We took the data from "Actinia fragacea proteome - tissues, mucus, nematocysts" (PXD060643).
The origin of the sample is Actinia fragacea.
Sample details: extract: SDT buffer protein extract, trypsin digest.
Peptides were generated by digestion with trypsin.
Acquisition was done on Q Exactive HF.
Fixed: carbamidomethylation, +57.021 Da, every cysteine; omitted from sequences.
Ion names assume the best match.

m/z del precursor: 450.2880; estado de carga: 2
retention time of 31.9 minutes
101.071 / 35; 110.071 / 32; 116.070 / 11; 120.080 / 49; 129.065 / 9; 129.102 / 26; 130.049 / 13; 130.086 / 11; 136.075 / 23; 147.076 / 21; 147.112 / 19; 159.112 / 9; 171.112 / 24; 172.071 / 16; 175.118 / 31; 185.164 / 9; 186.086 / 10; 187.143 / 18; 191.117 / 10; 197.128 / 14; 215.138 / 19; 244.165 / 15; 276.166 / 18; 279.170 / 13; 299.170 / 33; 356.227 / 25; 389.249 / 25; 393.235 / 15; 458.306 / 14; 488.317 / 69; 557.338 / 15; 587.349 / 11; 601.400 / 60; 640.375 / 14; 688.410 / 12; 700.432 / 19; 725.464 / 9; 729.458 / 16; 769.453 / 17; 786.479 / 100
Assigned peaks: 175.118 [y1] | 276.166 [y2] | 389.249 [y3] | 488.317 [y4] | 601.400 [y5] | 729.458 [y6] | 786.479 [y7] | 171.112 [b2] | 299.170 [b3] | 356.227 [y6-H2O++] | 769.453 [y7-NH3] | 186.086 [internal GQ] | 187.143 [internal LT-CO] | 197.128 [internal LT-H2O] | 215.138 [internal LT] | 101.071 [immonium Q]
Interpretation: IGQIVLTR, 0.99
Modified residues: none; Elemental formula: C40H74N12O11; Error: +1.6 ppm; Matched intensity: 57%; Bonds covered: 7 of 7; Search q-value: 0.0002; Order taken from the database: none